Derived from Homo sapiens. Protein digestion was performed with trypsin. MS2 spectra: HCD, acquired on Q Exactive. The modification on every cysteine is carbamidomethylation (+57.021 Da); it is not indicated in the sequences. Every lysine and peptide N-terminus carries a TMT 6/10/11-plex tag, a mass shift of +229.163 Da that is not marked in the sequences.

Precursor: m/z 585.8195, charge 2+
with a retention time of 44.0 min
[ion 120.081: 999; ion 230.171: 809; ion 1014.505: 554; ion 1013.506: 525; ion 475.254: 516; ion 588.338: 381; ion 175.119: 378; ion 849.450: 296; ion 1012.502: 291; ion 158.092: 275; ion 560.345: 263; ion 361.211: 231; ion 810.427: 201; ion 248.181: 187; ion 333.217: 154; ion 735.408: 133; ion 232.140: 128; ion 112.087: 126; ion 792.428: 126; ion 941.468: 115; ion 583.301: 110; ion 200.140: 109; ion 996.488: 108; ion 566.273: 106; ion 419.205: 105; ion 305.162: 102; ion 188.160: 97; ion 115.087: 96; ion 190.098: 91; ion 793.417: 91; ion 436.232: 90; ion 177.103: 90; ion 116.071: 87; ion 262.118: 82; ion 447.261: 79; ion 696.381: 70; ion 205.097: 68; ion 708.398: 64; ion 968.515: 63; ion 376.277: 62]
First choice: MNIFGGFR
Probability correct: 99%
Lower-ranked matches: none in contention
Error: +2.2 ppm
Matched intensity: 68%
Backbone bonds with an ion: 7 of 7
Measured neutral mass: 1169.624 Da
Order taken from the database: none
Explained peaks:
mz,ion
112.087,imm R-NH3
120.081,imm F
158.092,y1-NH3
175.119,y1
177.103,FG-CO internal
205.097,FG internal
230.171,whole tag
262.118,FGG internal
305.162,y2-NH3
333.217,a1
361.211,b1
419.205,y4-NH3
436.232,y4
447.261,a2
475.254,b2
560.345,a3
566.273,y5-NH3
583.301,y5
588.338,b3
696.381,y6
735.408,b4
792.428,b5
810.427,y7
849.450,b6